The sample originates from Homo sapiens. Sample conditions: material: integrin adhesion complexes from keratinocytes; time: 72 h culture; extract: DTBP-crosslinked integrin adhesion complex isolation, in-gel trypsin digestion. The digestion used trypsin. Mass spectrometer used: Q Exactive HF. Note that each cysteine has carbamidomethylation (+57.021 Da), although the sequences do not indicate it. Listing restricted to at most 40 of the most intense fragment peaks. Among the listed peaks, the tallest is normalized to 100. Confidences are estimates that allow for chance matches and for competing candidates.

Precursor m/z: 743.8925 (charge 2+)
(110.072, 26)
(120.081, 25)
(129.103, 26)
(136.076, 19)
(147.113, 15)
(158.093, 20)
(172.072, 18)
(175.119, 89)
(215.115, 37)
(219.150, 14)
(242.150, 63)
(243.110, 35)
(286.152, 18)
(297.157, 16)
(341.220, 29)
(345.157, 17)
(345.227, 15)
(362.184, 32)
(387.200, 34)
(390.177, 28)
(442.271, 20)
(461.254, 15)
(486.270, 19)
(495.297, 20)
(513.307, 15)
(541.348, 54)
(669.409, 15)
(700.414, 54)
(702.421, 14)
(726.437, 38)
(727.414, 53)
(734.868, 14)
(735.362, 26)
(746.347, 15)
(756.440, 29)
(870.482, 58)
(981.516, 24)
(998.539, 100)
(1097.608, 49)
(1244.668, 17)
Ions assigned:
175.119,y1
345.227,y3
541.348,y5
669.409,y6
756.440,y7
870.482,y8
998.539,y9
1097.608,y10
1244.668,y11
172.072,b3
243.110,b4
390.177,b5
158.093,y1-NH3
981.516,y9-NH3
215.115,a4
362.184,a5
120.081,immonium F
Candidate peptides:
1) GGGAFVQNSQPVAVR (prob. 99%)
Modifications: none
Theoretical neutral mass: 1485.7688 Da
Error: +1.1 ppm
Bonds covered: 10 of 14
Taxon: Homo sapiens
Neutral mass: 1485.770 Da